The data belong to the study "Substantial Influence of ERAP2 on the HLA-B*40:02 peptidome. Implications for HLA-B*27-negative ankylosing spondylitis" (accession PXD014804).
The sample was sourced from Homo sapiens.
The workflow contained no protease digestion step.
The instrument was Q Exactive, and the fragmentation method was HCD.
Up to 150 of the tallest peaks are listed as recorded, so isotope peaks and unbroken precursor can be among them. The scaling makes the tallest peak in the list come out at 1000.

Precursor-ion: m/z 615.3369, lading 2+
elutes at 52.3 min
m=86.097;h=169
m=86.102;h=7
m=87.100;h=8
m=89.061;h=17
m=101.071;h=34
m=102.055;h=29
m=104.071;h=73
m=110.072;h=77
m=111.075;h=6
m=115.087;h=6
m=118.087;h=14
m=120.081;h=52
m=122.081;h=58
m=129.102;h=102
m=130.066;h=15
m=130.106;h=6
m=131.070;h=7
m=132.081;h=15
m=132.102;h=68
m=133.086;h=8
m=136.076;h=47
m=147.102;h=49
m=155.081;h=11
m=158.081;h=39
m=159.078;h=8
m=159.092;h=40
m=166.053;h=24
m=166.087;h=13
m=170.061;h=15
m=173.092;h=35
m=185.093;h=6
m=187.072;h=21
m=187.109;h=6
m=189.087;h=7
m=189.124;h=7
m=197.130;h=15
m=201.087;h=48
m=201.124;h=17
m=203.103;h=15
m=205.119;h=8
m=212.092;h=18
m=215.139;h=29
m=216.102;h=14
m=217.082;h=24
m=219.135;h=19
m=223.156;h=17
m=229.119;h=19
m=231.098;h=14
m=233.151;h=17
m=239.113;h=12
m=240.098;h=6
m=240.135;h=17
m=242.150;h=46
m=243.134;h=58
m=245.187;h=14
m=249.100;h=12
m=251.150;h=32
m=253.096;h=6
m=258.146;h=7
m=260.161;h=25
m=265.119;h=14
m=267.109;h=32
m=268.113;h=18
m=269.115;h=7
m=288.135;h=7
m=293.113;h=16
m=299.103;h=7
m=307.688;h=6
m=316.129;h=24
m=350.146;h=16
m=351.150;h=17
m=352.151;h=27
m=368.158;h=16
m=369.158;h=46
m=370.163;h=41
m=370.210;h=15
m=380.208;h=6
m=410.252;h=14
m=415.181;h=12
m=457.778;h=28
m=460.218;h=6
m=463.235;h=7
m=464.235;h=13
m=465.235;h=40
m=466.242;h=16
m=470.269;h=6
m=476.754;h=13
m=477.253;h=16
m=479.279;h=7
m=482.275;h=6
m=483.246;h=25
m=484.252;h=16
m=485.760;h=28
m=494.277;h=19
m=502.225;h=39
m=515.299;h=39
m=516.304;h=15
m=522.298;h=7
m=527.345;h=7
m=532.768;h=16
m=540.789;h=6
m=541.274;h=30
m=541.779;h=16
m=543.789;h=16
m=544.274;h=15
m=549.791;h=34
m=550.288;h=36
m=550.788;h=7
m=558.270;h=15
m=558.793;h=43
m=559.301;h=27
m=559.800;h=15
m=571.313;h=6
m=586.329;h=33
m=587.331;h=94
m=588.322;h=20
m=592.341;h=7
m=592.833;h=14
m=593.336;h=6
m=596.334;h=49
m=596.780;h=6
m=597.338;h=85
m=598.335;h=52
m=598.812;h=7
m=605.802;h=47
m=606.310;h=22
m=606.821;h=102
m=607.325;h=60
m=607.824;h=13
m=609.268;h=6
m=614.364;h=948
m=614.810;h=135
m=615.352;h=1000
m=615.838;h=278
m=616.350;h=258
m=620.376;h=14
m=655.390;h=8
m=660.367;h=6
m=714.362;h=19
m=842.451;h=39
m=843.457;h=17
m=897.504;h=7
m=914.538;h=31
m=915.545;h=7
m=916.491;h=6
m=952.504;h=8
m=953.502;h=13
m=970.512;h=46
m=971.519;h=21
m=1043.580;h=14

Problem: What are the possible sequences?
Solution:
#1 WELREKQQL	0.99

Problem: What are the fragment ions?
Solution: y1+ (132.10), y2+ (260.16), y7+ (914.54), y7++ (457.78), y8+ (1043.58), y8++ (522.30), b2+ (316.13), b5+ (714.36), b6+ (842.45), b7+ (970.51), b7++ (485.76), b8++ (549.79), y2-H2O+ (242.15), y2-NH3+ (243.13), y3-H2O+ (370.21), y7-NH3+ (897.50), b7-H2O+ (952.50), b7-H2O++ (476.75), b7-NH3++ (477.25), b8-H2O++ (540.79), b8-NH3++ (541.27), a2+ (288.14), parent-NH3++ (606.82), immonium L/I (86.10), immonium Q (101.07), immonium E (102.06), immonium W (159.09), immonium L/I 13C (87.10), b8-NH3++ 13C (541.78), b8++ 13C (550.29), b8++ 13C2 (550.79), parent-NH3++ 13C (607.33), parent-NH3++ 13C2 (607.82), b6+ 13C (843.46), y7+ 13C (915.55), b7+ 13C (971.52)

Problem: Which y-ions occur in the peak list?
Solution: y1, y2, y7 and y8.

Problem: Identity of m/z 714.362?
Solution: You are looking at b5+ at m/z 714.362, which corresponds to the first 5 residues (WELRE), charge 1+.